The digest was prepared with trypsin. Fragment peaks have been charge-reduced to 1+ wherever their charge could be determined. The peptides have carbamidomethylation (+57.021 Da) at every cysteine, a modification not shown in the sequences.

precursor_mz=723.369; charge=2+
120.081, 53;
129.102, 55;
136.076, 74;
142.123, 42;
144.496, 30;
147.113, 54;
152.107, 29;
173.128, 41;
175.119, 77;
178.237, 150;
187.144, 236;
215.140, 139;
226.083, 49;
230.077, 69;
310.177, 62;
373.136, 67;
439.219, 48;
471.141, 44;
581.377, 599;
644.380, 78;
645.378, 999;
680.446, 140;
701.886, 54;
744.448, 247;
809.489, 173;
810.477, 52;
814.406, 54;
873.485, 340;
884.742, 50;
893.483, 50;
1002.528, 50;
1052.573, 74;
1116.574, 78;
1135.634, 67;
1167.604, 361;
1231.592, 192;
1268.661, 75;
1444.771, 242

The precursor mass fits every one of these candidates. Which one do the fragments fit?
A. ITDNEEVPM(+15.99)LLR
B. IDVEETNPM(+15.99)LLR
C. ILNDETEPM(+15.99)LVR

A, namely ITDNEEVPM(+15.99)LLR. The counts of b and y ions that match are 8 for A, 2 for B and 1 for C.

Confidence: 0.99
Explained peaks: y(1) at 175.119, a(2) at 187.144, b(2) at 215.140, internal-DN at 230.077, internal-NEE at 373.136, y(5)-CH4SO at 581.377, y(5) at 645.378, y(6)-CH4SO at 680.446, y(6) at 744.448, y(7)-CH4SO at 809.489, y(7) at 873.485, y(8) at 1002.528, y(9)-CH4SO at 1052.573, y(9) at 1116.574, y(10)-CH4SO at 1167.604, y(10) at 1231.592